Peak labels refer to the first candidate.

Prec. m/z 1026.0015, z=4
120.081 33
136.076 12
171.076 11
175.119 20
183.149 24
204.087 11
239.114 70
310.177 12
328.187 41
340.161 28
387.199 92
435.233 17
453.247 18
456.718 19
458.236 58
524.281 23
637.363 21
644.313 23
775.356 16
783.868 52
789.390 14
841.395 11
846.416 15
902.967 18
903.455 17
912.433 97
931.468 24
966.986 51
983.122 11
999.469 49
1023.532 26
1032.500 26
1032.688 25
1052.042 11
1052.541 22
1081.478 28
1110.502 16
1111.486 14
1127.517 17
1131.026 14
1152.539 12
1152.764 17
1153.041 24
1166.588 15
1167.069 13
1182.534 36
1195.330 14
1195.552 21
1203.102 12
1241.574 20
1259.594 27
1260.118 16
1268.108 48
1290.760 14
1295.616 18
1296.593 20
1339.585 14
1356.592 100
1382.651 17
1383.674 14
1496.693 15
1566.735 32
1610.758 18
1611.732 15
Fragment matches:
m/z 120.081: F immonium
m/z 175.119: y(1)
m/z 239.114: b(2)
m/z 310.177: b(6)-H2O++
m/z 340.161: b(3)
m/z 387.199: y(3)
m/z 435.233: b(4)-H2O
m/z 453.247: b(4)
m/z 456.718: y(8)++
m/z 458.236: y(4)
m/z 524.281: b(5)
m/z 637.363: b(6)
m/z 644.313: y(5)
m/z 775.356: y(14)-NH3++
m/z 783.868: y(14)++
m/z 846.416: b(15)++
m/z 902.967: b(16)++
m/z 912.433: y(8)
m/z 931.468: b(17)++
m/z 966.986: b(18)++
m/z 999.469: y(9)
m/z 1023.532: b(19)++
m/z 1052.042: b(20)++
m/z 1052.541: b(20)++ M+1
m/z 1110.502: y(10)-NH3
m/z 1127.517: y(10)
m/z 1167.069: b(22)-NH3++
m/z 1241.574: y(11)
m/z 1259.594: b(24)-NH3++
m/z 1268.108: b(24)++
m/z 1339.585: y(12)-NH3
m/z 1356.592: y(12)
m/z 1566.735: y(14)
Likeliest peptide: THTIAINNANTFQHQLGALGC[+57.0215]SANPIN[+0.9840]NQSPGNWAPDR - 75% / THTIAINNANTFQHQLGALGC[+57.0215]SANPINN[+0.9840]QSPGNWAPDR - 15%
Observed mass: 4099.977 Da

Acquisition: Proteins were subjected to digestion with trypsin. Instrument: LTQ Orbitrap Velos.